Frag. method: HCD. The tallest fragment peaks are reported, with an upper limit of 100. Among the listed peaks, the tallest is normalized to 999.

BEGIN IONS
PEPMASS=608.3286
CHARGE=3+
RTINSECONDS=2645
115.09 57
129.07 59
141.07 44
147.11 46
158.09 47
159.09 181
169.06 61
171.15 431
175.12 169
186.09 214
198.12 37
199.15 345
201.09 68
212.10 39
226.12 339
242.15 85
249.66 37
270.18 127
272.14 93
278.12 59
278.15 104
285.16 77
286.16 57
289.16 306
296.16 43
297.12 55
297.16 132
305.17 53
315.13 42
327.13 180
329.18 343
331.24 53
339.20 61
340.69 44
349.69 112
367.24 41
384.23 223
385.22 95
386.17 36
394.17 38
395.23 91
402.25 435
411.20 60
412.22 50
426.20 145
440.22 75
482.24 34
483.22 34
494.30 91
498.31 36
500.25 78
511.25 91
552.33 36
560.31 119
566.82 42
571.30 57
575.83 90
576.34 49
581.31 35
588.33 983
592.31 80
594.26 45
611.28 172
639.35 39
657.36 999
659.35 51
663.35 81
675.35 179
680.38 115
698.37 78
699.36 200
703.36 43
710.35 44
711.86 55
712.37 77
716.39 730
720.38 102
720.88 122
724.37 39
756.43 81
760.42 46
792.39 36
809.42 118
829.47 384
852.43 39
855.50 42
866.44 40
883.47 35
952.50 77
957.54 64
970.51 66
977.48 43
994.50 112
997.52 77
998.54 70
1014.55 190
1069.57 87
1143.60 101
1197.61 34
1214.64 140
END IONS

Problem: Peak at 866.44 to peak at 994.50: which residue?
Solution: With a residue mass of 128.06, glutamine (Q) matches the gap of 128.06.

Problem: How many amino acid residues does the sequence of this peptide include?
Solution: Number of residues: 16.

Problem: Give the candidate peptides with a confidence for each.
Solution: VVANPQAEGQLQWLNR
Reliability: 99%

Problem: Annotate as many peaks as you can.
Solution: 158.09 y1-NH3, 159.09 imm W, 171.15 a2, 175.12 y1, 186.09 internal-AN, 198.12 internal-PQ-CO, 199.15 b2, 201.09 internal-AE, 212.10 internal-NP, 226.12 internal-PQ, 242.15 internal-QL, 270.18 b3, 272.14 y2-NH3, 285.16 internal-VAN, 286.16 y4-NH3++, 289.16 y2, 297.12 internal-EGQ-H2O, 297.16 internal-PQA, 315.13 internal-EGQ, 384.23 b4, 385.22 y3-NH3, 386.17 internal-QAEG, 402.25 y3, 411.20 internal-ANPQ, 426.20 internal-PQAE, 483.22 internal-PQAEG, 571.30 y4-NH3, 588.33 y4, 592.31 b6-NH3, 611.28 internal-PQAEGQ, 663.35 b7-NH3, 680.38 b7, 699.36 y5-NH3, 711.86 y12-NH3++, 712.37 y12-NH3++ iso1, 716.39 y5, 720.38 y12++, 720.88 y12++ iso1, 792.39 b8-NH3, 809.42 b8, 829.47 y6, 866.44 b9, 957.54 y7, 977.48 b10-NH3, 994.50 b10, 1014.55 y8, 1143.60 y9, 1197.61 y10-NH3, 1214.64 y10

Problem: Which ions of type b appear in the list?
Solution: b2, b3, b4, b7, b8, b9 and b10.

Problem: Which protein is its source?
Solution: Tumor necrosis factor (TNF, P01375), residues 92 to 107.

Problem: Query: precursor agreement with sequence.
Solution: Computed m/z 608.3235, giving +8.4 ppm error.

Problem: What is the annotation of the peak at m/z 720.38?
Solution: The peak at m/z 720.38 comes from y12++, that is, the last 12 residues (PQAEGQLQWLNR), charge 2+.